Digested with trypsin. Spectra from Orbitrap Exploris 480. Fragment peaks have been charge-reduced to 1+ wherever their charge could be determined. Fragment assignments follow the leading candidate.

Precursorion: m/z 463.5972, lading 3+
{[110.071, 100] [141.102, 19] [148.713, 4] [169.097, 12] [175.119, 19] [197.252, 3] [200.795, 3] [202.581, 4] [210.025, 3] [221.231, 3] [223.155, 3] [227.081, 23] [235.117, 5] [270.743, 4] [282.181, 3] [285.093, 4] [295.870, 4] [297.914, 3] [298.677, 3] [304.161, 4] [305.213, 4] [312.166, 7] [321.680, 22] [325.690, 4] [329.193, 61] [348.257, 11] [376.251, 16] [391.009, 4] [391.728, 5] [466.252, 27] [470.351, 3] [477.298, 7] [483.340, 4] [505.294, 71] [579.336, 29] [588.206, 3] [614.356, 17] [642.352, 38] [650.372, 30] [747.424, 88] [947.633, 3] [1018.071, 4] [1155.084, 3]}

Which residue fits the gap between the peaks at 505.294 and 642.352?
The step is 137.058; histidine (H) has residue mass 137.059 and matches it.

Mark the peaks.
175.119 y1 +R; 329.193 y3 +PG; 466.252 y4 +H; 579.336 y5 +L; 650.372 y6 +A; 325.690 y6++; 747.424 y7 +P; 376.251 b1 +(tmtpro)-A; 505.294 b2 +E; 642.352 b3 +H; 321.680 b3++; 312.166 y3-NH3; 348.257 a1; 477.298 a2; 614.356 a3; 141.102 internal PA-CO; 169.097 internal PA; 235.117 internal HP; 282.181 internal PAL; 110.071 Imm-H; 305.213 cleaved tag

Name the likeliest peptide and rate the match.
{"(tmtpro)-AEHPALHPGR": 0.99}

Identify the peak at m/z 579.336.
m/z 579.336: y5, the last 5 residues (LHPGR), charge 1+.

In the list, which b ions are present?
b1, b2 and b3.

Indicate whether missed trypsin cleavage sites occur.
Zero missed sites.

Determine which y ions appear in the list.
y1, y3, y4, y5, y6 and y7.